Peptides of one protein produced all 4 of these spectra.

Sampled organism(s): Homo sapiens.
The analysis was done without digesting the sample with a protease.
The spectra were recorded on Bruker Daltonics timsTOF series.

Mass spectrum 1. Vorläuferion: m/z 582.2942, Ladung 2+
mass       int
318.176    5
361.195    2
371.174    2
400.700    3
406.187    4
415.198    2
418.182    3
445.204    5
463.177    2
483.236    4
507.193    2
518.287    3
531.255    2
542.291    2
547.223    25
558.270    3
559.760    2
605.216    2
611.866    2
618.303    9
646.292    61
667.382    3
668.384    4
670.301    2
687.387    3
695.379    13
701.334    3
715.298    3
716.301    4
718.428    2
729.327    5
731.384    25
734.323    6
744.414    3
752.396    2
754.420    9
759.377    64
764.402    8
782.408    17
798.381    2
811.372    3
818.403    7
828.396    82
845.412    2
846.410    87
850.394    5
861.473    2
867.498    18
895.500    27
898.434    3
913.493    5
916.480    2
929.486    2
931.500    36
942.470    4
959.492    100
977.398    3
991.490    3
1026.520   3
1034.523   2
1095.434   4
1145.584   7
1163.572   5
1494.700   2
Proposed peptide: RM[Oxidation]NEVISLW
Estimated confidence: secure, 99%
Ion assignments: 318.176 is y2+, 415.198 is b7-NH3++, 418.182 is b3+, 518.287 is y4+, 547.223 is b4+, 618.303 is a5+, 646.292 is b5+, 695.379 is b6-CH4SO+, 731.384 is a6+, 759.377 is b6+, 782.408 is b7-CH4SO+, 818.403 is a7+, 828.396 is b7-H2O+, 846.410 is b7+, 895.500 is b8-CH4SO+, 931.500 is a8+, 942.470 is b8-NH3+, 959.492 is b8+, 1163.572 is parent+

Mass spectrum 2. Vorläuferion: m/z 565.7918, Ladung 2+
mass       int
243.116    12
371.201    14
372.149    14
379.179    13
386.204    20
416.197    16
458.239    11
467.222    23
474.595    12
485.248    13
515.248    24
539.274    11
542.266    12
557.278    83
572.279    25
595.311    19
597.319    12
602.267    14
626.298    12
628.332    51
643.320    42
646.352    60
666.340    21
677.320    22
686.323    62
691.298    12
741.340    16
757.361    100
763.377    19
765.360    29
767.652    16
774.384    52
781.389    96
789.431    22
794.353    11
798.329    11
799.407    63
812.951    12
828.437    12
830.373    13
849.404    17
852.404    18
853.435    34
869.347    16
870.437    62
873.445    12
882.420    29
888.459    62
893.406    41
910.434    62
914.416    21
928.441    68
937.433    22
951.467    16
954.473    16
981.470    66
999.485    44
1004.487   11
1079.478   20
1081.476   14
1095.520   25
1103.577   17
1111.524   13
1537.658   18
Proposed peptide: ELNQKWEAL
Estimated confidence: secure, 99%
Ion assignments: 371.201 is NQK internal, 467.222 is b4-H2O+, 485.248 is b4+, 557.278 is parent-NH3++, 572.279 is QKWE internal, 595.311 is b5-H2O+, 628.332 is y5-H2O+, 646.352 is y5+, 757.361 is y6-NH3+, 774.384 is y6+, 781.389 is b6-H2O+, 799.407 is b6+, 870.437 is y7-H2O+, 888.459 is y7+, 910.434 is b7-H2O+, 928.441 is b7+, 981.470 is b8-H2O+, 999.485 is b8+

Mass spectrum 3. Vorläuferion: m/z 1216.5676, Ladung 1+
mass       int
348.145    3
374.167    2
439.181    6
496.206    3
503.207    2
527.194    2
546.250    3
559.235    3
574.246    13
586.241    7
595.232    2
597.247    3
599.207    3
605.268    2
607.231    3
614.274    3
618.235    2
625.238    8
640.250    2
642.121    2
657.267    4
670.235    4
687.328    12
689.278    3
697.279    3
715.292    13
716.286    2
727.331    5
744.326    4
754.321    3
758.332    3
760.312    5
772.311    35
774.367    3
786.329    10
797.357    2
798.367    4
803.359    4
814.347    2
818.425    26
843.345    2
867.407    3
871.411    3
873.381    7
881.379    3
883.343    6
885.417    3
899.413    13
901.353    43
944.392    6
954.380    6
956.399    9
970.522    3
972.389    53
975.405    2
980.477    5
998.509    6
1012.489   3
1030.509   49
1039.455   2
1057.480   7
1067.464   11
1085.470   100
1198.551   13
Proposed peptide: GEPDPEFEAIL
Estimated confidence: secure, 99%
Ion assignments: 374.167 is PEF internal, 439.181 is EPDP internal, 496.206 is b5+, 503.207 is PEFE internal, 574.246 is PEFEA internal, 586.241 is PDPEF internal, 597.247 is a6+, 607.231 is b6-H2O+, 625.238 is b6+, 687.328 is PEFEAI internal, 715.292 is PDPEFE internal, 716.286 is PDPEFE internal M+1, 744.326 is a7+, 772.311 is b7+, 818.425 is y7+, 883.343 is b8-H2O+, 901.353 is b8+, 944.392 is a9+, 954.380 is b9-H2O+, 972.389 is b9+, 1012.489 is y9-H2O+, 1030.509 is y9+, 1057.480 is a10+, 1067.464 is b10-H2O+, 1085.470 is b10+, 1198.551 is parent-H2O+

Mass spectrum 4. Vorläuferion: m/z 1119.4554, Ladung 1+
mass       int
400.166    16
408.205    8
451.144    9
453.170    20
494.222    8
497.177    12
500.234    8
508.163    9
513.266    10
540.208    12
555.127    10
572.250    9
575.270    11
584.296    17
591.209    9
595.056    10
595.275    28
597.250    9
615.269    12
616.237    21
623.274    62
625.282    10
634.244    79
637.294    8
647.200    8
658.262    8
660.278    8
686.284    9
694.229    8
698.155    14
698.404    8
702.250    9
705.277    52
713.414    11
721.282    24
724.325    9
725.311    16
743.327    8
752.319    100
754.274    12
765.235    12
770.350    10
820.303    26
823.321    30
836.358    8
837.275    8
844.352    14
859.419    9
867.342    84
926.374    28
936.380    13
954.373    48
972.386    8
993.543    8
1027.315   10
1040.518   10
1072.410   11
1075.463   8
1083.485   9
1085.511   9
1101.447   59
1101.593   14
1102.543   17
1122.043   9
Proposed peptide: GEIDAHEDSF
Estimated confidence: secure, 99%
Ion assignments: 453.170 is DAHE internal, 497.177 is y4+, 595.275 is a6+, 616.237 is y5-H2O+, 623.274 is b6+, 634.244 is y5+, 705.277 is y6+, 724.325 is a7+, 752.319 is b7+, 820.303 is y7+, 867.342 is b8+, 926.374 is a9+, 954.373 is b9+, 1101.447 is parent-H2O+

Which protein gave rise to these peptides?
Spectrin alpha chain, non-erythrocytic 1 (SPTAN1, Q13813).